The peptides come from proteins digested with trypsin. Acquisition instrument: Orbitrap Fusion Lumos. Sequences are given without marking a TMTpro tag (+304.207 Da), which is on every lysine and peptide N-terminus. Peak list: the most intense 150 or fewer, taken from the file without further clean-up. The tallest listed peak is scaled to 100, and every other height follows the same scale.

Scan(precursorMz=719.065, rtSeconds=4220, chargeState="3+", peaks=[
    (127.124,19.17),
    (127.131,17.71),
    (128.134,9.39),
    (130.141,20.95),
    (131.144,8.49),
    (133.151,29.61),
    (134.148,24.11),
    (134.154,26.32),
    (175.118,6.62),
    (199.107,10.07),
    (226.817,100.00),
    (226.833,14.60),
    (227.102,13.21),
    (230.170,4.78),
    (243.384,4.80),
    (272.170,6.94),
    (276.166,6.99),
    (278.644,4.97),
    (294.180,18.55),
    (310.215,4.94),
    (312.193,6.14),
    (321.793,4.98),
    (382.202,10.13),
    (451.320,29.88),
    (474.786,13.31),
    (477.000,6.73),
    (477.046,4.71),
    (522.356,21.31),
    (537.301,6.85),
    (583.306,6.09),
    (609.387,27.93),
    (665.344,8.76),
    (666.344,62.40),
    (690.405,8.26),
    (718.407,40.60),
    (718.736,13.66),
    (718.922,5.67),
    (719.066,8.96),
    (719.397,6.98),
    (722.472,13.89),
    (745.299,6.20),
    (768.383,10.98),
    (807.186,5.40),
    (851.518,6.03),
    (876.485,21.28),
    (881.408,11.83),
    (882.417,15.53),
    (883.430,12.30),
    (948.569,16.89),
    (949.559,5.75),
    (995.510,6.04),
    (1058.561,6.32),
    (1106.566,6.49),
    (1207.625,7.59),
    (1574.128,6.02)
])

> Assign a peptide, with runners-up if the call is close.
MTEPLTETPELSAK
Probability correct: 0.99
Not ruled out: -

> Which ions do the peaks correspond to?
tag reporter = 127.12, tag reporter = 127.13, tag reporter = 128.13, tag reporter = 130.14, tag reporter = 131.14, tag reporter = 133.15, tag reporter = 134.15, tag reporter = 134.15, internal-TP = 199.11, internal-EP = 227.10, internal-PLT-18 = 294.18, internal-PLT = 312.19, y(1) = 451.32, y(6)^2 = 474.79, y(2) = 522.36, b(2) = 537.30, y(3) = 609.39, b(3) = 666.34, precursor^3 = 719.07, precursor^3 M+1 = 719.40, y(4) = 722.47, y(5) = 851.52, b(5) = 876.49, y(6) = 948.57, b(7) = 1106.57, b(8) = 1207.63